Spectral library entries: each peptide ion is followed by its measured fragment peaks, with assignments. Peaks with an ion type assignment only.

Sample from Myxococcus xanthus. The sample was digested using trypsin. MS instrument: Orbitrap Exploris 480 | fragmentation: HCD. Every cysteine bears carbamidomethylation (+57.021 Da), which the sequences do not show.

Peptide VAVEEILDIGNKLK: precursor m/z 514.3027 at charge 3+
> 260.197 -> I=13 <y2+>
> 285.158 -> I=11 <internal IGN>
> 358.160 -> I=48 <internal VEE>
> 372.175 -> I=16 <internal EEI>
> 429.200 -> I=24 <internal AVEE>
> 507.323 -> I=13 <y9++>
> 559.354 -> I=70 <y5+>
> 571.847 -> I=16 <y10++>
> 627.368 -> I=42 <y11-H2O++>
> 636.366 -> I=40 <y11++>
> 641.358 -> I=20 <b6+>
> 672.441 -> I=51 <y6+>
> 685.897 -> I=66 <y12++>
> 721.417 -> I=55 <y13++>
> 787.466 -> I=84 <y7+>
> 900.552 -> I=100 <y8+>
> 1013.644 -> I=30 <y9+>
> 1125.664 -> I=12 <y10-NH3+>
> 1142.698 -> I=27 <y10+>
Match confidence: near certain, 99%

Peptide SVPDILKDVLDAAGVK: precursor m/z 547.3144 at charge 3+
> 326.171 -> I=36 <internal PDI>
> 439.253 -> I=19 <internal PDIL>
> 445.277 -> I=20 <y5+>
> 485.279 -> I=98 <y14+++>
> 508.294 -> I=17 <y10++>
> 560.307 -> I=38 <y6+>
> 564.831 -> I=12 <y11++>
> 621.379 -> I=28 <y12++>
> 673.383 -> I=23 <y7+>
> 678.898 -> I=22 <y13++>
> 727.420 -> I=100 <y14++>
> 887.484 -> I=37 <y9+>
> 1015.582 -> I=34 <y10+>
Match confidence: near certain, 99%